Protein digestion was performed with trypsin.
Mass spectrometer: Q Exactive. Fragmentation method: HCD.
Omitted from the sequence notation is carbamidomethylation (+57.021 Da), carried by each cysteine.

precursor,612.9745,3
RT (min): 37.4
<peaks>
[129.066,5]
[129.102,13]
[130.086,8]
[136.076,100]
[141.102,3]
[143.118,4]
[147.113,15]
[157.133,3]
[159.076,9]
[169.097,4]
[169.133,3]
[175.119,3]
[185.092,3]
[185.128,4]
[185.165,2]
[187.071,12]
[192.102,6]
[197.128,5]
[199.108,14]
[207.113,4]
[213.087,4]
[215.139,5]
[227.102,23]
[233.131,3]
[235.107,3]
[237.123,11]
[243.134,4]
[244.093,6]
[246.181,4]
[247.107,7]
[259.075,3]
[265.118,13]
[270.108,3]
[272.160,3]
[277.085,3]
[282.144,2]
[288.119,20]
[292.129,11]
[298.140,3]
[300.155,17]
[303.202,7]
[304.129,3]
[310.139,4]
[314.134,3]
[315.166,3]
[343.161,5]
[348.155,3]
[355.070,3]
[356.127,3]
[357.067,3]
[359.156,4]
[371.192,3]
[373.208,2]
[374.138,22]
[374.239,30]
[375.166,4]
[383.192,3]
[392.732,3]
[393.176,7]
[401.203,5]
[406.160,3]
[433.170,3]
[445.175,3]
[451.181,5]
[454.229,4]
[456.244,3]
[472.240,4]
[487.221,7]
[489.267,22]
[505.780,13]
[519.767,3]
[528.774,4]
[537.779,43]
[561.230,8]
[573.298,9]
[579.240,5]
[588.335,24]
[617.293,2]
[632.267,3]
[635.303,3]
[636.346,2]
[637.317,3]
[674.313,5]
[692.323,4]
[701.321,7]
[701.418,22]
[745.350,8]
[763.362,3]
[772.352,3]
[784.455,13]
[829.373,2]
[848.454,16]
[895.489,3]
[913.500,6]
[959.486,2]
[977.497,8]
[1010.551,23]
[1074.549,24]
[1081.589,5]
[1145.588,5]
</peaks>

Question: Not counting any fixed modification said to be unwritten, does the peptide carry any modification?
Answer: Yes. To report: oxidation on M11.

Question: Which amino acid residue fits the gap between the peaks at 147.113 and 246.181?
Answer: Peak-to-peak difference 99.068; matches valine (V), residue mass 99.068.

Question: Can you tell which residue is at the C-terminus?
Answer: K, lysine.

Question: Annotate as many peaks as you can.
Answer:
y1: 147.11
y2: 246.18
y3: 303.20
y4: 374.24
y5: 489.27
y6: 588.34
y7: 701.42
y8: 848.45
y9: 977.50
y10: 1074.55
y10^2: 537.78
y11: 1145.59
y11^2: 573.30
b2: 129.07
b3: 292.13
b4: 393.18
b6: 579.24
b7: 692.32
b8: 763.36
y1-H2O: 129.10
y1-NH3: 130.09
y5-NH3: 472.24
y8-CH4SO: 784.46
y9-CH4SO: 913.50
y9-H2O: 959.49
y10-CH4SO: 1010.55
y10-CH4SO^2: 505.78
y10-H2O^2: 528.77
y11-CH4SO: 1081.59
b4-H2O: 375.17
b6-H2O: 561.23
b7-H2O: 674.31
b8-H2O: 745.35
internal AP-CO: 141.10
internal IA-CO: 157.13
internal TG: 159.08
internal AP: 169.10
internal IA: 185.13
internal GE: 187.07
internal PE-CO: 199.11
internal AY-CO: 207.11
internal EI-CO: 215.14
internal PE: 227.10
internal AY: 235.11
internal YT-CO: 237.12
internal EI: 243.13
internal DAG: 244.09
internal YT-H2O: 247.11
internal EM[Oxidation]-H2O: 259.08
internal YT: 265.12
internal TGE-H2O: 270.11
internal EM[Oxidation]: 277.09
internal GEI-H2O: 282.14
internal TGE: 288.12
internal APE: 298.14
internal GEI: 300.16
internal VDAG: 343.16
internal PEM[Oxidation]-H2O: 356.13
internal GEIA: 371.19
internal PEM[Oxidation]: 374.14
internal TGEI: 401.20
internal APEM[Oxidation]: 445.18
internal YTGE: 451.18
internal PEM[Oxidation]L: 487.22
internal PEM[Oxidation]LVD: 701.32
imm(Y): 136.08

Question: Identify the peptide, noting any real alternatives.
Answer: GAYTGEIAPEM[Oxidation]LVDAGVK
Posterior probability: 0.99

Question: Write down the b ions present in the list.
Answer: b2, b3, b4, b6, b7 and b8.